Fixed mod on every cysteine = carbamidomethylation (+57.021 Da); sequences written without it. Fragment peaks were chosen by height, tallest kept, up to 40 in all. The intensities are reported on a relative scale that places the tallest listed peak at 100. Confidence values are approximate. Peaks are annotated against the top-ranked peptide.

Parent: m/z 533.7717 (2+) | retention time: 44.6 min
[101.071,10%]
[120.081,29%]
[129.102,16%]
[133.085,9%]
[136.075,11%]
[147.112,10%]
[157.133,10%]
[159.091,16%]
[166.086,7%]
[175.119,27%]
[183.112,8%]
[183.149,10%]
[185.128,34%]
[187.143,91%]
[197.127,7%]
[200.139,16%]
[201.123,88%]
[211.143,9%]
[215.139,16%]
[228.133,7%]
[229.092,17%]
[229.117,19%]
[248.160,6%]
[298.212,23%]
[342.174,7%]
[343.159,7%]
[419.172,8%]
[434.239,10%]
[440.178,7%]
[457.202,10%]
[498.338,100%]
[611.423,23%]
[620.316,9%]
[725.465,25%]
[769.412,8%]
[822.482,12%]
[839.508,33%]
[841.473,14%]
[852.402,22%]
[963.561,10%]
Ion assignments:
* 147.112 = y1 +K
* 248.160 = y2 +T
* 434.239 = y3 +W
* 620.316 = y4 +W
* 852.402 = y6 +TM
* 215.139 = b2 +TI
* 129.102 = y1-H2O
* 197.127 = b2-H2O
* 187.143 = a2
* 419.172 = int TMW
* 159.091 = imm W
Peptide matches: {"TITMWWTK": "99%"}
Elemental formula: C51H75N11O12S; Theoretical neutral mass: 1065.5317 Da; Error: -2.7 ppm; Backbone bonds with an ion: 5 of 7; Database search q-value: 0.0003
Looks chimeric with: DLNNLPLLR, 2+, precursor 534.31. Ions: y1 175.119, b2 229.117, b3 343.159, b4 457.202, y4 498.338, y5 611.423, y6 725.465, y7 839.508

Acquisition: Source organism: Arabidopsis thaliana. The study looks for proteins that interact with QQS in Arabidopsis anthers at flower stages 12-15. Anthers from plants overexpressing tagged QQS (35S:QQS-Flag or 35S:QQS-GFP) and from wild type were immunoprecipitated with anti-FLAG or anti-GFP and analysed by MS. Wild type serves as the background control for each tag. Sample conditions: material: anthers; time: flower stage 12-15; genotype: QQS overexpression (35S:QQS-Flag); extract: anti-FLAG immunoprecipitation. Protease for the digest: trypsin. Spectra were acquired by HCD fragmentation; the instrument was LTQ.